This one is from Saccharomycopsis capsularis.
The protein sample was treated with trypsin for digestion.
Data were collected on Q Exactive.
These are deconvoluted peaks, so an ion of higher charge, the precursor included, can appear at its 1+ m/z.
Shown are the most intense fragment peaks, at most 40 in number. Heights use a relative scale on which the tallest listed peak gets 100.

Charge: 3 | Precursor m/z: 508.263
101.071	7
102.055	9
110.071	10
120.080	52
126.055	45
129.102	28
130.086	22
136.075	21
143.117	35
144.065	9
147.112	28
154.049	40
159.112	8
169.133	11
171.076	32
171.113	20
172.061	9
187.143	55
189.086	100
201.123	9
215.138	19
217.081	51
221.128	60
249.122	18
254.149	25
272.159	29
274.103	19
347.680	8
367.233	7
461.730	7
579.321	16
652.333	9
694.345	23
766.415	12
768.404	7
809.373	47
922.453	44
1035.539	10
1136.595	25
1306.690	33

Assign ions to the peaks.
147.112 [y1]; 579.321 [y4]; 694.345 [y5]; 347.680 [y5^2]; 809.373 [y6]; 922.453 [y7]; 461.730 [y7^2]; 1035.539 [y8]; 129.102 [y1-H2O]; 130.086 [y1-NH3]; 102.055 [Imm-E]; 120.080 [Imm-F]

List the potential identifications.
TEGLSLLDDRFEK
P(correct): 0.99
Could also be: none found

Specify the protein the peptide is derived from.
Ltv1 protein (DASC09_002470, A0AAV5QDU7, Saccharomycopsis crataegensis), residues 311 to 323.

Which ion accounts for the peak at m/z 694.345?
m/z 694.345 represents y5, namely the last 5 residues (DRFEK), charge 1+.

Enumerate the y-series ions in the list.
y1, y4, y5, y6, y7 and y8.

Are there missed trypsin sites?
1 in total, after R10.